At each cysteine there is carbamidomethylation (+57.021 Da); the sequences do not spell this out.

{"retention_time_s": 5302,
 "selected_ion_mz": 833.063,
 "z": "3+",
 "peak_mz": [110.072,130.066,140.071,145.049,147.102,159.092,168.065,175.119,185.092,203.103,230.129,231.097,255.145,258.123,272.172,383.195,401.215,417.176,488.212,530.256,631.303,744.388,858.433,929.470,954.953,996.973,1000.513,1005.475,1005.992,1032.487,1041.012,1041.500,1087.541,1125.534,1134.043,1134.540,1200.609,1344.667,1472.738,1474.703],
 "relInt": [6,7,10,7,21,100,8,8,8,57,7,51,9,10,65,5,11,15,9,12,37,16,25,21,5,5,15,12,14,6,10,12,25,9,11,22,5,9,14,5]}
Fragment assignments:
110.07: immonium H
159.09: immonium W
175.12: y1
203.10: a2
230.13: int WA-CO
231.10: b2
255.15: y2-NH3
258.12: int WA
272.17: y2
401.22: y3
417.18: b3
488.21: b4
530.26: y4
631.30: y5
744.39: y6
858.43: y7
929.47: y8
954.95: y20++
996.97: y21-NH3++
1000.51: y9
1005.48: y21++
1032.49: y22-NH3++
1041.01: y22++
1087.54: y10
1125.53: y23-NH3++
1134.04: y23++
1134.54: y23++ 13C
1200.61: y11
1344.67: y13
1472.74: y15
Top candidate: TEWATNAGGHGAGSLSAANLTEEPR - almost certain
PTMs: none
Calculated monoisotopic mass: 2496.1629 Da
Cleavages seen: 17 of 24
From protein: Uncharacterized protein (CHLRE_02g091900v5, A0A2K3E1D8)
Protein positions: 260-284
Neutral mass: 2496.167 Da
Order taken from the database: T1-E2, N6-H10, G11-A12, G13-S14

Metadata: Sampled organism(s): Chlamydomonas reinhardtii. Digestion was done with trypsin. Note that the data were acquired on Q Exactive HF with HCD fragmentation.